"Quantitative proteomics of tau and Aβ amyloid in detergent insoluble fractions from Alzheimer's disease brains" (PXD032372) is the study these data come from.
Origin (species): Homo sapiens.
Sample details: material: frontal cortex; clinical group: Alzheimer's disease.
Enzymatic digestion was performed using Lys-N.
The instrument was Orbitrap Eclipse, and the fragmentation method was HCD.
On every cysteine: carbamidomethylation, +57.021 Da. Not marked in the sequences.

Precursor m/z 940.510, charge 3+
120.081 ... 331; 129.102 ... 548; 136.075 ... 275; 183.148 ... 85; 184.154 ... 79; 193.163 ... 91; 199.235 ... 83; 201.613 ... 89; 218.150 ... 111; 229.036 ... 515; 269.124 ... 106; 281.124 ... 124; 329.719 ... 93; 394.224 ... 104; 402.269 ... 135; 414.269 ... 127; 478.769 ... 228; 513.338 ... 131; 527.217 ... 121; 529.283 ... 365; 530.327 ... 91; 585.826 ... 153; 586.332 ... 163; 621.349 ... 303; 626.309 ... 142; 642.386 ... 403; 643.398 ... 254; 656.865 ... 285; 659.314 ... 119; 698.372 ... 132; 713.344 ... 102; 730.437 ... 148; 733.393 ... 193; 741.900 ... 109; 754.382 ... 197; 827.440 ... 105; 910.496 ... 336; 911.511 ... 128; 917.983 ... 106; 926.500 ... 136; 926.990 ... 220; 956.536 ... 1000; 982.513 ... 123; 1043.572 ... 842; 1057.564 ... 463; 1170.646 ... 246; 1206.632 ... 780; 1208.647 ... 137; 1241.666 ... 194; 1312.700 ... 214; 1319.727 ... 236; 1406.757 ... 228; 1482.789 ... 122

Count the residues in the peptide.
Length: 27 residues.

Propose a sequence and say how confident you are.
KVSVVEPGNFIAATSLYSPESIQAIAK, probability 99%

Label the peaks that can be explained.
120.081 = immonium F; 129.102 = y1-H2O; 136.075 = immonium Y; 218.150 = y2; 269.124 = internal PGN; 402.269 = y4; 414.269 = b4; 478.769 = y9++; 513.338 = b5; 529.283 = b10++; 530.327 = y5; 585.826 = b11++; 586.332 = b11++ isotope; 621.349 = b12++; 626.309 = internal PESIQA; 642.386 = b6; 656.865 = b13++; 698.372 = b14-H2O++; 730.437 = y7; 741.900 = b15-H2O++; 910.496 = b9; 956.536 = y9; 1043.572 = y10; 1057.564 = b10; 1170.646 = b11; 1206.632 = y11; 1241.666 = b12; 1312.700 = b13; 1319.727 = y12; 1406.757 = y13; 1482.789 = b15-H2O

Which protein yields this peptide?
D-beta-hydroxybutyrate dehydrogenase, mitochondrial (BDH1, Q02338), residues 232 to 258.